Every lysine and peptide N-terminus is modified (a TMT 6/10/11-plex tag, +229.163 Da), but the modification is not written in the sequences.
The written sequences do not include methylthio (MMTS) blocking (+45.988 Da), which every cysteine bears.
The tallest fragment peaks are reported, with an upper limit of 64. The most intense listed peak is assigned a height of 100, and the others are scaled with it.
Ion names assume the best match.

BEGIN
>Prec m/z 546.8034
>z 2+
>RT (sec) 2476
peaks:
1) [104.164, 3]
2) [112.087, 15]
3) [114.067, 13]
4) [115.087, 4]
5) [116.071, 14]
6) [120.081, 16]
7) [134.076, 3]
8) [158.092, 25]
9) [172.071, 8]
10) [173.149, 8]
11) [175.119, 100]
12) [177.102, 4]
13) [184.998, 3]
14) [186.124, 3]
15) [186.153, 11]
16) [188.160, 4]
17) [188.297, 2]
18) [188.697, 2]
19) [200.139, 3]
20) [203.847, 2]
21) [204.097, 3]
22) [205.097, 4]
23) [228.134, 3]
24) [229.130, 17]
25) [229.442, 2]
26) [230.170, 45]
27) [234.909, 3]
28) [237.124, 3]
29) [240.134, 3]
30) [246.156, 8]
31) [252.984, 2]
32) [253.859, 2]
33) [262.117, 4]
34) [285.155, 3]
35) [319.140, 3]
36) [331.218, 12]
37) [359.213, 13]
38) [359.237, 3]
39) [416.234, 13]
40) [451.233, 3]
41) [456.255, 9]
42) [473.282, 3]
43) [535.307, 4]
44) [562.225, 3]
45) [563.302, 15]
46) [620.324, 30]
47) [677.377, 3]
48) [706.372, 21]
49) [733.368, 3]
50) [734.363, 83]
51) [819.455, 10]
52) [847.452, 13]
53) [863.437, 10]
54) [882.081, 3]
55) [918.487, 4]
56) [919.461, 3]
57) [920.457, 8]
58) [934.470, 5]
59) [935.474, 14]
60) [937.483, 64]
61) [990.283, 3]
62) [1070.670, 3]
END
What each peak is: 175.119 = y(1) +R | 246.156 = y(2) +A | 359.237 = y(3) +I | 473.282 = y(4) +N | 677.377 = y(6) +FG | 359.213 = b(1) +E | 416.234 = b(2) +G | 563.302 = b(3) +F | 620.324 = b(4) +G | 734.363 = b(5) +N | 847.452 = b(6) +I | 918.487 = b(7) +A | 158.092 = y(1)-NH3 | 229.130 = y(2)-NH3 | 456.255 = y(4)-NH3 | 331.218 = a(1) | 535.307 = a(3) | 706.372 = a(5) | 819.455 = a(6) | 172.071 = internal GN | 177.102 = internal GF-CO | 200.139 = internal NI-CO | 205.097 = internal GF | 228.134 = internal NI | 262.117 = internal GFG | 285.155 = internal GNI | 319.140 = internal FGN | 112.087 = immonium R-NH3 | 120.081 = immonium F | 230.170 = whole tag
Suggested sequence: EGFGNIAR
Estimated probability: 0.99
Mods: only the fixed ones; Chemical formula: C45[13C]4H78N13[15N]O14; Precursor error: -0.4 ppm; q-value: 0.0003; Precursor neutral mass: 1091.592 Da

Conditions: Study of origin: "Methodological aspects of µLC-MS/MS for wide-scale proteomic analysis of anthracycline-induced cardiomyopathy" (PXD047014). Derived from Oryctolagus cuniculus. The study tests whether microflow LC-MS/MS can replace nanoflow LC-MS/MS for deep TMT-based proteomics, applied to rabbit left ventricular myocardium from severe daunorubicin-induced cardiomyopathy. Three daunorubicin-treated and three saline control rabbits were TMT-labelled, pooled, and analysed after 1D or 2D (high-pH fractionation) separation. Sample conditions: strain: New Zealand White; material: left ventricular myocardium; tmt channels: daunorubicin-treated and saline control, 3 animals each. enzyme=trypsin. For these measurements the instrument was Q Exactive and fragmentation was done by HCD.